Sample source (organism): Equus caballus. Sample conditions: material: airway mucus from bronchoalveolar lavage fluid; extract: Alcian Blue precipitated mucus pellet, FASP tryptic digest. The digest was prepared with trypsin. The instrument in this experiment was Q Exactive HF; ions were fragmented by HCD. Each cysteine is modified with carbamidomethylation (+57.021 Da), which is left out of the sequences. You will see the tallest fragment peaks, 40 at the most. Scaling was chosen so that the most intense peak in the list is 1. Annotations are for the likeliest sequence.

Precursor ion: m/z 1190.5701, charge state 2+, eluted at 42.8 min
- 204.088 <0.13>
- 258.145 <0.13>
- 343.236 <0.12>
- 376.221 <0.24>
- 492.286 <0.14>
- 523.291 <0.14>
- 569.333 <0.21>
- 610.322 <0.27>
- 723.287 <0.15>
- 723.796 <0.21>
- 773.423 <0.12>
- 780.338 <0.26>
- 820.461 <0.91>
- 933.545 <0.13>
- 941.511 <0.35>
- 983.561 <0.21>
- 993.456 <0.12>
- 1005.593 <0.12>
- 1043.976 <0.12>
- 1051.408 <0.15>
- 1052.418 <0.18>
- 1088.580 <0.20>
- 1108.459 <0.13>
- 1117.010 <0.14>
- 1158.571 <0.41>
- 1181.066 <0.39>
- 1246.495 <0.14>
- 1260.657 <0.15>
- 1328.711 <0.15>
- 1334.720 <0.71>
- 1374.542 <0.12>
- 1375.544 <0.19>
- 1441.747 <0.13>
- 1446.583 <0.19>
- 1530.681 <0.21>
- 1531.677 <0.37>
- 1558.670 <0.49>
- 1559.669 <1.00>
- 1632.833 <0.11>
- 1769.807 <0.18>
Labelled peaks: y8 (941.511) | y9 +F (1088.580) | y11 +TA (1260.657) | y15 (1632.833) | y2-NH3 (258.145)
Matches:
- DDTIMATGSEVTAFPVLDQNQK	toss-up
Measured neutral mass: 2379.126 Da